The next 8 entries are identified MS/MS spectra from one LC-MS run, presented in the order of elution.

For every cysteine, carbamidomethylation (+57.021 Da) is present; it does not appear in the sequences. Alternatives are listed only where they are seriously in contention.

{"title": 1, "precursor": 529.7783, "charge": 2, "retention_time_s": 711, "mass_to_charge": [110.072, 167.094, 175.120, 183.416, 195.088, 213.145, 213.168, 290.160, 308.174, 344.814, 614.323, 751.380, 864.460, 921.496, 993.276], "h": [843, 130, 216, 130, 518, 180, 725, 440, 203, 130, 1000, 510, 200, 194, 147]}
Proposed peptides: {"HGLHPVQDR": 0.99}
Assignments:
y5: 614.323
imm(H): 110.072
b2: 195.088
y6: 751.380
b3-18: 290.160
y1: 175.120
b3: 308.174
y7: 864.460
y8: 921.496
a2: 167.094

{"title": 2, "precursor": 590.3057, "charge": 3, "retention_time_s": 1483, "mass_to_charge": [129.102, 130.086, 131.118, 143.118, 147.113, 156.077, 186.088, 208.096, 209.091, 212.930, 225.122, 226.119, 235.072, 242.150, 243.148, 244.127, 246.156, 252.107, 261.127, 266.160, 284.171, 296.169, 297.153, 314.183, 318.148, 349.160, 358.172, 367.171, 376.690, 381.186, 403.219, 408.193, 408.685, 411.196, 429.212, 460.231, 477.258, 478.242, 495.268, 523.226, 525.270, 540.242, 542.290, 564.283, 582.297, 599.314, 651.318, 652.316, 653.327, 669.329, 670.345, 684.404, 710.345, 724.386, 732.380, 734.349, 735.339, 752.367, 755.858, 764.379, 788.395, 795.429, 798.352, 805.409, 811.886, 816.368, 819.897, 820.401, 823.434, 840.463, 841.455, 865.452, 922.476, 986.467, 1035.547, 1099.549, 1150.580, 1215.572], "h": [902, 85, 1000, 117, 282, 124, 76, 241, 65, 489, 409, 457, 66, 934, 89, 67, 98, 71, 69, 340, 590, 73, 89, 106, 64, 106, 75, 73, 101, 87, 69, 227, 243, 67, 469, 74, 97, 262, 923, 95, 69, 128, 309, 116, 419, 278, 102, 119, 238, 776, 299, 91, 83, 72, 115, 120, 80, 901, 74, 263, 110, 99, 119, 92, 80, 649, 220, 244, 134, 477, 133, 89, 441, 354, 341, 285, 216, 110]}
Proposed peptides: {"IQANKDLGIM[+15.9949]SSPNHK": 0.99}
Assignments:
b2: 242.150
y4: 495.268
y1-18: 129.102
y7-64: 752.367
y6: 669.329
y7: 816.368
y2: 284.171
b8: 840.463
y9-64: 922.476
y5: 582.297
b2-17: 225.122
y9: 986.467
y10-64: 1035.547
y2-18: 266.160
b6: 670.345
y10: 1099.549
y1: 147.113
y14^2: 764.379
y4-17: 478.242
y15-17^2 iso1: 820.401
y7^2: 408.685
b6-17: 653.327
y15-17^2: 819.897
y11-64: 1150.580
b8-17: 823.434
y7-18: 798.352
y5-18: 564.283
y14-64^2: 732.380
internal PNH: 349.160
internal ANK: 314.183
y6-18: 651.318
y4-18: 477.258
y8-64: 865.452
y3-17: 381.186
y1-17: 130.086
b15^2: 811.886
internal AN: 186.088
internal NKD: 358.172
y14-17^2: 755.858
internal NH: 252.107
internal IM[+15.9949]: 261.127
internal KD: 244.127
internal M[+15.9949]S: 235.072
internal GIM[+15.9949]: 318.148

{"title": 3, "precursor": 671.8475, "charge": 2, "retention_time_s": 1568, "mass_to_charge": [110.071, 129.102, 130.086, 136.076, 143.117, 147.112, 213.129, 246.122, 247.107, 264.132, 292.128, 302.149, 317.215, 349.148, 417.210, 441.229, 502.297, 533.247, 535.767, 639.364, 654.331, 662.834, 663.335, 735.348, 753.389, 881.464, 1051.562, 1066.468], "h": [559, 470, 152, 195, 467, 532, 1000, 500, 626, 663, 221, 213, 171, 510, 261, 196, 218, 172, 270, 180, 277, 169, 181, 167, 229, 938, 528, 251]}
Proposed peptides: {"QYGIGANHGQGIK": 0.99}
Assignments:
y9: 881.464
a2: 264.132
imm(H): 110.071
y1: 147.112
y11: 1051.562
b3: 349.148
y1-18: 129.102
b11-17: 1066.468
y7: 753.389
b2: 292.128
y5: 502.297
y9^2: 441.229
imm(Y): 136.076
prec-17^2: 663.335
y6: 639.364
b11-18^2: 533.247
y3: 317.215
prec-18^2: 662.834
y1-17: 130.086

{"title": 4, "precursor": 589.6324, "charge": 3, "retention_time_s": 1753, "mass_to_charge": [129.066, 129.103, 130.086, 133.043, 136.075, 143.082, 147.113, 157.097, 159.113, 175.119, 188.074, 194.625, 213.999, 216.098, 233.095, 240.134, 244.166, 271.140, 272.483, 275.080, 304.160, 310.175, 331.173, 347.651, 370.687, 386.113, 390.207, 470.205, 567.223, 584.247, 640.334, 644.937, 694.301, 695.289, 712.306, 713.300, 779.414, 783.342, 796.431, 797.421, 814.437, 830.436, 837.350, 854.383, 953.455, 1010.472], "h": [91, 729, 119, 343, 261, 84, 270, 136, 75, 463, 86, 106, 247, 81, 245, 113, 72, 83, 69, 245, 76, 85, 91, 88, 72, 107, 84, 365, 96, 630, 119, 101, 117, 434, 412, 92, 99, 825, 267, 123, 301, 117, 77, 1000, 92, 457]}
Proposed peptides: {"QKVNTSVGVAAQNCYK": 0.99}
Assignments:
y7: 854.383
y6: 783.342
y1-18: 129.103
y4: 584.247
y9: 1010.472
y5-17: 695.289
y5: 712.306
y3: 470.205
imm(C(cam)): 133.043
b8: 814.437
y1: 147.113
b8-18: 796.431
imm(Y): 136.075
internal NC: 275.080
internal VG: 157.097
b8-17: 797.421
y1-17: 130.086
b6-18: 640.334
b2-17: 240.134
y4-17: 567.223
y8: 953.455
y2: 310.175
internal AA: 143.082
internal AAQ: 271.140
internal NT: 216.098
y7-17: 837.350

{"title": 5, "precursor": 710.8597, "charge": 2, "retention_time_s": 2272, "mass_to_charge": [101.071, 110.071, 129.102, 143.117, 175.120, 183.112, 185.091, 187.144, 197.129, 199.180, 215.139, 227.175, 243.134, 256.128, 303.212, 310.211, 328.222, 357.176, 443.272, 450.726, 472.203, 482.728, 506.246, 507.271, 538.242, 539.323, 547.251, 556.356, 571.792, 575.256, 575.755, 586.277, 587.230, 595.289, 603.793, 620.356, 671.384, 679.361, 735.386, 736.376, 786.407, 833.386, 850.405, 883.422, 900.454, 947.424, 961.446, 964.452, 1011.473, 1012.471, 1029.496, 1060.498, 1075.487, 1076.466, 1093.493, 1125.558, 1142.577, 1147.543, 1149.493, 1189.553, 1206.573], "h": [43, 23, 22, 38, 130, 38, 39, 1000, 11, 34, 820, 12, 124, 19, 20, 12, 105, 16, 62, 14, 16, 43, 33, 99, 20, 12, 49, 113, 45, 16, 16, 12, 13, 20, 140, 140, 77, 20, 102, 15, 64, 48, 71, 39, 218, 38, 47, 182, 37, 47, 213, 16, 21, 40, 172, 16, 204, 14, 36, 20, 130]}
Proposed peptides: {"TLLENDDLGM[+15.9949]KR": 0.99}
Assignments:
a2: 187.144
b2: 215.139
y8-64: 900.454
y9-64: 1029.496
y10-64: 1142.577
y8: 964.452
y9: 1093.493
y10^2: 603.793
y5: 620.356
y10: 1206.573
y1: 175.120
internal LE: 243.134
y5-64: 556.356
b3: 328.222
y6: 735.386
y4: 507.271
y6-64: 671.384
y7: 850.405
y7-64: 786.407
y4-64: 443.272
y9^2: 547.251
y7-17: 833.386
y10-64^2: 571.792
y8^2: 482.728
y9-17: 1076.466
y8-17: 947.424
internal LL-28: 199.180
y9-18: 1075.487
y10-17: 1189.553
y9-18^2: 538.242
y2: 303.212
internal LEN: 357.176
internal LEND: 472.203
internal LL: 227.175
b3-18: 310.211
b2-18: 197.129

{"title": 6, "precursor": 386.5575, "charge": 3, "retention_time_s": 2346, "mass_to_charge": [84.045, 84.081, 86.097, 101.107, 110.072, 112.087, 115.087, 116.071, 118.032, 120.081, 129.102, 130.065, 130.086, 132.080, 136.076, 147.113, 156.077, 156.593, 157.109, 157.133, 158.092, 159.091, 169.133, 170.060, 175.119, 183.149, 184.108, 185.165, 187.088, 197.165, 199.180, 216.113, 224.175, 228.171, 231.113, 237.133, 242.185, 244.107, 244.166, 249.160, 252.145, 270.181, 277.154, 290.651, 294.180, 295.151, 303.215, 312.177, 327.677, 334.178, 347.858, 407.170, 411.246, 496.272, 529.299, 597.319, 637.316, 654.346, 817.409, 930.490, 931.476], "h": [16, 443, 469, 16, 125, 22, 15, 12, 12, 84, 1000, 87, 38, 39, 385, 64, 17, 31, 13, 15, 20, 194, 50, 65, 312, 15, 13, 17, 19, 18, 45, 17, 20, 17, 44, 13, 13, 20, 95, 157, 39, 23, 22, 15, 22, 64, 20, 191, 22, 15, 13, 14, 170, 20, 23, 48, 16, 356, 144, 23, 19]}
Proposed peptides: {"VKLYGWVHR": 0.98}
Assignments:
imm(L/I): 86.097
imm(K-17): 84.081
imm(Y): 136.076
y5: 654.346
y1: 175.119
imm(W): 159.091
y2: 312.177
y3: 411.246
internal LY-28: 249.160
y6: 817.409
imm(H): 110.072
y2-17: 295.151
y4: 597.319
y2^2: 156.593
y7: 930.490
internal LY: 277.154
y5^2: 327.677
imm(R-17): 112.087
internal GW: 244.107
y1-17: 158.092
b2: 228.171
internal GW-28: 216.113
y5-17: 637.316
imm(K): 101.107
internal LYG: 334.178
y4-17^2: 290.651
internal YGW: 407.170
internal VH: 237.133
y1-18: 157.109
internal KL: 242.185

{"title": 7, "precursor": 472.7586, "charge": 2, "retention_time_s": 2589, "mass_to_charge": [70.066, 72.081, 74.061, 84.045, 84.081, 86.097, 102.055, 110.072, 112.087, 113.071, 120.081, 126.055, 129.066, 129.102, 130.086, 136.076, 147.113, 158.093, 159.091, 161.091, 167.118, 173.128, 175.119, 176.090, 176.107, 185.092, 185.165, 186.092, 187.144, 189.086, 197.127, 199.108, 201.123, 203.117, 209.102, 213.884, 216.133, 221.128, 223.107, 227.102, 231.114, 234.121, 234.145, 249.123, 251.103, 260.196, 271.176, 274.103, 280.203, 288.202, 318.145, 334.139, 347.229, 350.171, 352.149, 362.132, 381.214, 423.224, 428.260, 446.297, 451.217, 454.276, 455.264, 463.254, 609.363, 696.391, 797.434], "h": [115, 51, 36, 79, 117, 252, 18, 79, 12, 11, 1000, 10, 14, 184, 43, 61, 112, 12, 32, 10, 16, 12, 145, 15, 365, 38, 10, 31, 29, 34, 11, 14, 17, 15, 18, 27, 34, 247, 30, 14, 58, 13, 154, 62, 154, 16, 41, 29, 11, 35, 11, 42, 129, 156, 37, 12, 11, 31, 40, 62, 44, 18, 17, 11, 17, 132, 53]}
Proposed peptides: {"FTSYVISK": 0.99}
Assignments:
imm(F): 120.081
imm(L/I): 86.097
a2: 221.128
y1-18: 129.102
internal SYV: 350.171
internal SY: 251.103
y2: 234.145
y6: 696.391
y3: 347.229
imm(K-17): 84.081
y1: 147.113
b2: 249.123
y4: 446.297
imm(Y): 136.076
b2-18: 231.114
y7: 797.434
imm(V): 72.081
internal TSYV: 451.217
y1-17: 130.086
internal TSY-18: 334.139
internal TSY: 352.149
imm(T): 74.061
y2-18: 216.133
internal TS: 189.086
internal SY-28: 223.107
y5: 609.363
internal IS: 201.123
internal IS-28: 173.128
internal SYVI: 463.254
b3-18: 318.145
internal TS-28: 161.091

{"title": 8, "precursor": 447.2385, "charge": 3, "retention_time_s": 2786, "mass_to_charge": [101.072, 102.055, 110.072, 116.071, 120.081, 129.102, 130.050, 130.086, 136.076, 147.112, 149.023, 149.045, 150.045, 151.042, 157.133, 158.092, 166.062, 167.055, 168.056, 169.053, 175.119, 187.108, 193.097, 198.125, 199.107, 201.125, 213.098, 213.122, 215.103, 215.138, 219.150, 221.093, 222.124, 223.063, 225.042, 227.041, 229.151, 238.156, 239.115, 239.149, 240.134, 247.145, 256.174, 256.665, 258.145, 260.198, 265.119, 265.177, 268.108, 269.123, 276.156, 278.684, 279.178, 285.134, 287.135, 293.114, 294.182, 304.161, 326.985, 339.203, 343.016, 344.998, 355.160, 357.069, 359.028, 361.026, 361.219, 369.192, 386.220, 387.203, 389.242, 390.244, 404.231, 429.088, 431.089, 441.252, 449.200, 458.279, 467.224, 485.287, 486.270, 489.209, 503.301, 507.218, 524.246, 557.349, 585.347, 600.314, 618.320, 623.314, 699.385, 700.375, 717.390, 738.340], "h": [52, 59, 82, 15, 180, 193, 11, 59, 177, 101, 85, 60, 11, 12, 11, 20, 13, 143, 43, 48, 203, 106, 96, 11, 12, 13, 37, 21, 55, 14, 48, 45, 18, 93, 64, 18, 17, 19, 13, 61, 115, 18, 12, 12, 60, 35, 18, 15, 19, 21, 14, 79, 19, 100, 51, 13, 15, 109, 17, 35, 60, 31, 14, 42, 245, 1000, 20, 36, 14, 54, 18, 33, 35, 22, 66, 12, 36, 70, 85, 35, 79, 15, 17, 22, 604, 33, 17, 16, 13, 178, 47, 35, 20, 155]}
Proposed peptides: {"QKFVVDVGYER": 0.99}
Assignments:
y4: 524.246
y1: 175.119
b2-18^2: 120.081
y5: 623.314
imm(Y): 136.076
y6: 738.340
b2-17: 240.134
y2: 304.161
y3: 467.224
b4-17: 486.270
b2-18: 239.149
imm(E): 102.055
b3-17: 387.203
a1: 101.072
y2-17: 287.135
b6-18: 699.385
internal VGYE: 449.200
b3: 404.231
b4-18: 485.287
y4-17: 507.218
b6: 717.390
y1-17: 158.092
b4: 503.301
b3-18: 386.220

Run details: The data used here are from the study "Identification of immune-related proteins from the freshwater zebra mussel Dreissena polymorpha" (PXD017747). The sample comes from Dreissena polymorpha. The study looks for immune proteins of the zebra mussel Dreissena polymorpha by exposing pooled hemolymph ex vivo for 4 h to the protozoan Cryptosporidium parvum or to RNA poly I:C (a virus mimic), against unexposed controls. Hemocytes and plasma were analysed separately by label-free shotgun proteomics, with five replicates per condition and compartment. The peptides come from proteins digested with trypsin. Acquisition instrument: Q Exactive HF.